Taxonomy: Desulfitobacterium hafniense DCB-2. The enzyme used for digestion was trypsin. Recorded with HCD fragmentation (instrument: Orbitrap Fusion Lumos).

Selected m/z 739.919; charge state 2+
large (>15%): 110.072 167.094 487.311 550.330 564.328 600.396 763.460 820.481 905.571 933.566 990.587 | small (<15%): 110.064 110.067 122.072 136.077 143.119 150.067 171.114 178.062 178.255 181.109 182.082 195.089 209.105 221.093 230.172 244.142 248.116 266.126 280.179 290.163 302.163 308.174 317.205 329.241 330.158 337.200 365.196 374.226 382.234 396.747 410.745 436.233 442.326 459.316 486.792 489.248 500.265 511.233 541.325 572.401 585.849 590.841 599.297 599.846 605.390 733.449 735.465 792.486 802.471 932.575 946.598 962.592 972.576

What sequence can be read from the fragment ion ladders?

The precursor at m/z 739.919, charge 2+, has a neutral mass of 1477.823 Da.

b series, reading in from the N-terminus, initial value a proton (1.007):
b1 317.205: +316.198 = S with the terminal +229.16
b2 374.226: +57.021 = G
b3 487.311: +113.085 = L/I
b4 600.396: +113.085 = L/I
b5 763.460: +163.064 = Y
b6 820.481: +57.021 = G
b7 933.566: +113.085 = L/I
b8 990.587: +57.021 = G
End of the b ladder to MH+ - H2O: 470.23 = a gap, not read here

What the steps support is (tmt)-SGLLYGLG<gap 470.23>; they leave the rest open. Any L could be I.

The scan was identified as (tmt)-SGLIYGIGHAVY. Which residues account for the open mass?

470.23: HAVY, 470.228 by calculation
Its calculated mass is 1477.813 Da, and the precursor gives 1477.823.

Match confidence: confident
Ions assigned: 110.072: immonium H, 136.077: immonium Y, 143.119: int(GL-CO), 167.094: int(GH-CO), 171.114: int(GL), 181.109: int(HA-CO), 182.082: y1, 195.089: int(GH), 209.105: int(HA), 221.093: int(YG), 230.172: tag ion, 266.126: int(GHA), 308.174: int(IGH), 317.205: b1, 365.196: int(GIGH), 374.226: b2, 459.316: a3, 487.311: b3, 489.248: y4, 564.328: b9++, 572.401: a4, 590.841: b10-H2O++, 599.846: b10++, 600.396: b4, 735.465: a5, 763.460: b5, 792.486: a6, 802.471: b6-H2O, 820.481: b6, 905.571: a7, 933.566: b7, 962.592: a8, 972.576: b8-H2O, 990.587: b8